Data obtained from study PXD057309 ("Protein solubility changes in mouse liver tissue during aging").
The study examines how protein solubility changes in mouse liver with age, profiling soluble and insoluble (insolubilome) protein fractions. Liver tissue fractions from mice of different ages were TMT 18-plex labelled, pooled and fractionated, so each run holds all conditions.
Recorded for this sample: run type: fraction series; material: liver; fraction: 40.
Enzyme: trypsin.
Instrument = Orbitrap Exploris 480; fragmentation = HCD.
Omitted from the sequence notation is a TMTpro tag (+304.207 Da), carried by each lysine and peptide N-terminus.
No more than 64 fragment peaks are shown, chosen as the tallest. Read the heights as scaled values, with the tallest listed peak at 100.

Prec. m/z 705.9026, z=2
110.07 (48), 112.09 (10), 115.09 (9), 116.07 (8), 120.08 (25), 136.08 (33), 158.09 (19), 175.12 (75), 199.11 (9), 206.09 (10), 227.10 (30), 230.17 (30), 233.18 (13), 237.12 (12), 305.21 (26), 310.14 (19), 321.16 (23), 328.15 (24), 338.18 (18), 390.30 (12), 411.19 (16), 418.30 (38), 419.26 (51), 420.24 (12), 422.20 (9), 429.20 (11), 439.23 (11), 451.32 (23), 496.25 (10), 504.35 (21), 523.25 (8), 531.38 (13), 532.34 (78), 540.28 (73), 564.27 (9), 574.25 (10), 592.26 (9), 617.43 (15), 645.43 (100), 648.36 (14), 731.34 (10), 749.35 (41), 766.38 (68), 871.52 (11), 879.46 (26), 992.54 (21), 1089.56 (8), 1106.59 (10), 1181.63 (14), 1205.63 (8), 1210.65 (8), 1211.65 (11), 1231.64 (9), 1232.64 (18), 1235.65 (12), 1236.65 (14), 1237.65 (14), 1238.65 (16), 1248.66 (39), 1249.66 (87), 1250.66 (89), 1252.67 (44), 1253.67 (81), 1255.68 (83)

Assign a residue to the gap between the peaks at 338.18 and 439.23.
They sit 101.05 apart, and that matches threonine (T) (residue mass 101.05).

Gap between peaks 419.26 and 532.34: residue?
Gap of 113.08 observed, consistent with residue mass 113.08 for leucine or isoleucine (L/I).

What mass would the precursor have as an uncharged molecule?
Using (m/z − 1.00728) × 2, the mass is 1409.791 Da.

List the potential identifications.
- NLLPETTYR - 0.99

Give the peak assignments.
175.12: y1, 338.18: y2, 439.23: y3, 540.28: y4, 766.38: y6, 879.46: y7, 992.54: y8, 419.26: b1, 532.34: b2, 645.43: b3, 871.52: b5, 158.09: y1-NH3, 321.16: y2-NH3, 422.20: y3-NH3, 523.25: y4-NH3, 749.35: y6-NH3, 504.35: a2, 617.43: a3, 199.11: internal PE-CO, 227.10: internal PE, 310.14: internal PET-H2O, 328.15: internal PET, 429.20: internal PETT, 592.26: internal PETTY, 112.09: R-NH3 immonium, 136.08: Y immonium, 305.21: intact tag